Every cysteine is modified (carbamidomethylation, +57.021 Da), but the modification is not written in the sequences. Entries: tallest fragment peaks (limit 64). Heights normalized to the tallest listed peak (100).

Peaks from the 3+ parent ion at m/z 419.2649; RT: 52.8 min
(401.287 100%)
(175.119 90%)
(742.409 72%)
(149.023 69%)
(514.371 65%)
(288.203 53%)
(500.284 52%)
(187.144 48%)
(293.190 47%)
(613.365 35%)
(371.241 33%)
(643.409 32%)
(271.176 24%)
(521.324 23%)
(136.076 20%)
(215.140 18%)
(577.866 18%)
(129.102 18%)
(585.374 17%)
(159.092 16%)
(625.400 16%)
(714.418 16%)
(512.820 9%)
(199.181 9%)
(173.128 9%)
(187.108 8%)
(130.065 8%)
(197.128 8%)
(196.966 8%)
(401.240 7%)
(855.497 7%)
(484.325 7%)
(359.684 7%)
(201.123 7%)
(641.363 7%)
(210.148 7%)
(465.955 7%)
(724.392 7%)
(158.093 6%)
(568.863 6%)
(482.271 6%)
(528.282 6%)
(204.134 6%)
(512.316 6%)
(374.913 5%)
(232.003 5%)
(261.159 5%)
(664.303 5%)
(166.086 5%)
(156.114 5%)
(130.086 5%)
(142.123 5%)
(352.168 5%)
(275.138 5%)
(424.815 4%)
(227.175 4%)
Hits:
1. TLREIQ(+0.98)ILLR | very high, 99%
Theoretical neutral mass: 1254.7660 Da; Intensity explained: 69%; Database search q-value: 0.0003; From protein: Mitogen-activated protein kinase 3 (MAPK3, P27361); Precursor neutral mass: 1254.773 Da
Assigned peaks: 158.093: y1-NH3; 175.119: y1; 187.144: a2; 197.128: b2-H2O; 199.181: int(IL-CO); 215.140: b2; 227.175: int(IL); 271.176: y2-NH3; 288.203: y2; 371.241: b3; 401.287: y3; 482.271: b4-H2O; 500.284: b4; 512.316: y8-H2O^2; 514.371: y4; 521.324: y8^2; 568.863: y9-H2O^2; 577.866: y9^2; 585.374: a5; 613.365: b5; 643.409: y5; 714.418: a6; 724.392: b6-H2O; 742.409: b6; 855.497: b7

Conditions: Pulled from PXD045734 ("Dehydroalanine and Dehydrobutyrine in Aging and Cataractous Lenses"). Source species: Homo sapiens. Digested with trypsin. Fragmentation: HCD; instrument: Q Exactive.